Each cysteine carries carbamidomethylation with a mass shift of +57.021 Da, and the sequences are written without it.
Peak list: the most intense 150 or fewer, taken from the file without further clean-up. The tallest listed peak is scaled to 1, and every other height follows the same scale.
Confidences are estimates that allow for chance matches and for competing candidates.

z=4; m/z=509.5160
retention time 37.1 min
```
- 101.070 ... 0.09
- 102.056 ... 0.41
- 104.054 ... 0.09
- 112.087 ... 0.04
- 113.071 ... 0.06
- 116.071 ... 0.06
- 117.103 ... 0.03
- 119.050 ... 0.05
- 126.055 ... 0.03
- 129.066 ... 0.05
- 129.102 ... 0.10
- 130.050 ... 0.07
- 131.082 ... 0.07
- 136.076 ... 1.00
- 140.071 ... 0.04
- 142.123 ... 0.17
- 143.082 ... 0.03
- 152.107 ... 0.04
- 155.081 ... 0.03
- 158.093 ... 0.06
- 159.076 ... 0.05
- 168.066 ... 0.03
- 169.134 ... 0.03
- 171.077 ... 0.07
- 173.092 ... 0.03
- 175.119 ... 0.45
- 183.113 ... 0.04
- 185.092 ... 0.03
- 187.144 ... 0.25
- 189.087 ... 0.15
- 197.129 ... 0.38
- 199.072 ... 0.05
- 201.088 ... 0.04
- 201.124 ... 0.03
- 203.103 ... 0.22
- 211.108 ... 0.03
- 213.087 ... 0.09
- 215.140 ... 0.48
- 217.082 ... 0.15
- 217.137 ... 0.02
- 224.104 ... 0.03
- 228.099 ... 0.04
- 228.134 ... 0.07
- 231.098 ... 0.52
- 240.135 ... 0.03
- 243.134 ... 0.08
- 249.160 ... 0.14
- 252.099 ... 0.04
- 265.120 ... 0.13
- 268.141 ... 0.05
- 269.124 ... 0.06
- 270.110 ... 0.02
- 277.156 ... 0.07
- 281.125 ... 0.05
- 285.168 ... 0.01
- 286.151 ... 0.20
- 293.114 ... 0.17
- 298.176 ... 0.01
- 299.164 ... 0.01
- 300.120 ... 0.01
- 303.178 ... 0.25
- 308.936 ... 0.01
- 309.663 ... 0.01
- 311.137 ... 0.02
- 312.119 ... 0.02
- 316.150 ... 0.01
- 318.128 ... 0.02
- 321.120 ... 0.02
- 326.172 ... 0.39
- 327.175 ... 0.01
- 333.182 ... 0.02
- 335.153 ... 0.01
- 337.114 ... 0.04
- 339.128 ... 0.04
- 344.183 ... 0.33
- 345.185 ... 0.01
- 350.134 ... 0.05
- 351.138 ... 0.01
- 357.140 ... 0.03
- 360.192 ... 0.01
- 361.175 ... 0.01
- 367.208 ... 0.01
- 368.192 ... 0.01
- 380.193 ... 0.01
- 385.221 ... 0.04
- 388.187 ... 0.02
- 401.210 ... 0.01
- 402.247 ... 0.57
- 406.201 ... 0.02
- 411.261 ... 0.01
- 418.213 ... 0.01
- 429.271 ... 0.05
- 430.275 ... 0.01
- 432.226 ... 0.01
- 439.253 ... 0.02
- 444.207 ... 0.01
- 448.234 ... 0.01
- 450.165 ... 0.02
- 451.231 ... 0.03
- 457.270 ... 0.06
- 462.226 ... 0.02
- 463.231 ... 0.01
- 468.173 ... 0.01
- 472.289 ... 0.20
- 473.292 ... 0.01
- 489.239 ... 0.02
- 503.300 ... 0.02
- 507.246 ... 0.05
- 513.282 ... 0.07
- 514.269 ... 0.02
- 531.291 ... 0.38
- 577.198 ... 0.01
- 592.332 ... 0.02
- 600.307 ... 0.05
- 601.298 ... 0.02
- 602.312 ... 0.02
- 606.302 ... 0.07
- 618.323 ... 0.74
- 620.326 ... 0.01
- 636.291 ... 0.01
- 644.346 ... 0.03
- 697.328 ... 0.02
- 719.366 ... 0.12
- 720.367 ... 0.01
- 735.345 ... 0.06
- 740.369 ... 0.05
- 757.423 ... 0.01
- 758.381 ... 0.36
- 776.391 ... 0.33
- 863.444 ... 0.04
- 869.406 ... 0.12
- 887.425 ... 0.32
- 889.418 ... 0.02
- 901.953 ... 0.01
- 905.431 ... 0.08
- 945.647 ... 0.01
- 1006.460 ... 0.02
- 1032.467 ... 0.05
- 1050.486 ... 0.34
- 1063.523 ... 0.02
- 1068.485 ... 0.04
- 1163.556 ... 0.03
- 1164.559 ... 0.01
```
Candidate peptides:
1. KASMILQAEAEKESAICR, probability 90%
Formula: C84H147N25O29S2
Calculated mass: 2034.0238 Da
Bond coverage: 9 of 17
Protein: Protein QmcA (HMPREF9195_01783, A0AA87TEC0)
Stretches of unproven order: K1-M4, L6-E9, A10-E11, S14-A15
Peak assignments:
mz,ion
101.07,Q immonium
102.06,E immonium
104.05,M immonium
112.09,R-NH3 immonium
158.09,y1-NH3
175.12,y1
183.11,b2-NH3
318.13,y2-NH3
335.15,y2
418.21,b4
432.23,y7^2+
448.23,y3
503.30,a5
513.28,b5-H2O
514.27,b5-NH3
531.29,b5
606.30,y5
735.35,y6
863.44,y7
1063.52,y9
Apparently also in the isolation window: ITEIYEGTSEVQR/3 at m/z 508.93, with b2 215.14, y2 303.18, b3 344.18, y3 402.25, y5 618.32, b5 620.33, y6 719.37, y7 776.39, y8 905.43

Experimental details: The sample: material: cell pellet. Peptides were generated by digestion with trypsin. Data acquired on Q Exactive.